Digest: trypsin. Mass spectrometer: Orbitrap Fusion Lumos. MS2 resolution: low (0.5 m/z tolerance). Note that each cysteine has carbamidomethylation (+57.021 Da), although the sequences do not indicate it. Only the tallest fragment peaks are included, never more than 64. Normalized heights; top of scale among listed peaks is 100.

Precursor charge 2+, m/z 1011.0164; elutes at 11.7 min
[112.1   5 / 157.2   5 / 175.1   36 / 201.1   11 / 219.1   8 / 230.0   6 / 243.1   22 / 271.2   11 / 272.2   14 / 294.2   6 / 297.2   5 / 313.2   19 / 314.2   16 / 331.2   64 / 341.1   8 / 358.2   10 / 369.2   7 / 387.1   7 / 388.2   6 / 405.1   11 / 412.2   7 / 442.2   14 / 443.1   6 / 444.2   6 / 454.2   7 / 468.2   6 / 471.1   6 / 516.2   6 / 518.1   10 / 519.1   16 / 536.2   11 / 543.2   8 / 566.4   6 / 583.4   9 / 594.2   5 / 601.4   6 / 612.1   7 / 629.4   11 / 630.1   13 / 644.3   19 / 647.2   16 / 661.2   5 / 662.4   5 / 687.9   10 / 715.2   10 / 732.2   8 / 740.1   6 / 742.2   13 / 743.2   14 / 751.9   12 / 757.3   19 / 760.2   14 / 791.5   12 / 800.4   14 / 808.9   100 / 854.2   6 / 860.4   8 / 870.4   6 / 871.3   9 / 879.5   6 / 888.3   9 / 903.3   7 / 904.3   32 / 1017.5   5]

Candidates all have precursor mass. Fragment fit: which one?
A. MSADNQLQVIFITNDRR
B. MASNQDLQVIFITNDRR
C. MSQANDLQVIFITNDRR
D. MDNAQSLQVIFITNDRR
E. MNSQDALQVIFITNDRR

Choose A, MSADNQLQVIFITNDRR. b and y ion matches: 13 for A, 9 for B, 9 for C, 8 for D and 8 for E.

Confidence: secure
Assigned peaks:
175.1  y1
201.1  b2-H2O
219.1  b2
313.2  y2-H2O
331.2  y2
387.1  b4-H2O
405.1  b4
519.1  b5
543.2  y4-NH3
630.1  b6-NH3
644.3  y5-NH3
647.2  b6
661.2  y5
687.9  y11 2+
743.2  b7-NH3
751.9  y12 2+
757.3  y6-NH3
760.2  b7
808.9  y13 2+
860.4  a8
870.4  b8-H2O
871.3  b8-NH3
888.3  b8
904.3  y7-NH3
1017.5  y8-NH3